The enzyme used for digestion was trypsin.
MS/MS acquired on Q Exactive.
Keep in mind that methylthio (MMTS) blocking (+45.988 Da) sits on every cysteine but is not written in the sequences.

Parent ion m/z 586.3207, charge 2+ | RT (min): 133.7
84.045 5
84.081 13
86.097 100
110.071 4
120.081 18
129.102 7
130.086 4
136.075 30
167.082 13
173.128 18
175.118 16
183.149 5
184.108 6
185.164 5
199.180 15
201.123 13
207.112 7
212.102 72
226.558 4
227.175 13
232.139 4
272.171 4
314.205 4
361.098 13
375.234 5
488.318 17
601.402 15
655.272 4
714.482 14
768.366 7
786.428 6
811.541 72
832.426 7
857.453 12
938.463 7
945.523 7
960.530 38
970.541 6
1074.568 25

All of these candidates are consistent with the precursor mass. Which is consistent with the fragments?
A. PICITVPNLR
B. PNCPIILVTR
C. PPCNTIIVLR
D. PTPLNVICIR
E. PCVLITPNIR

Choice B, PNCPIILVTR. For the b and y ions, the match counts are 2 for A, 10 for B, 3 for C, 2 for D and 2 for E.

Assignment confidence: very high
Annotated peaks: 86.097 -> immonium L/I, 811.541 -> y7, 212.102 -> b2, 960.530 -> y8, 1074.568 -> y9, 173.128 -> internal VT-28, 488.318 -> y4, 175.118 -> y1, 199.180 -> internal II-28, 601.402 -> y5, 714.482 -> y6, 361.098 -> b3, 227.175 -> internal II, 201.123 -> internal VT, 184.108 -> a2, 375.234 -> y3, 314.205 -> internal LVT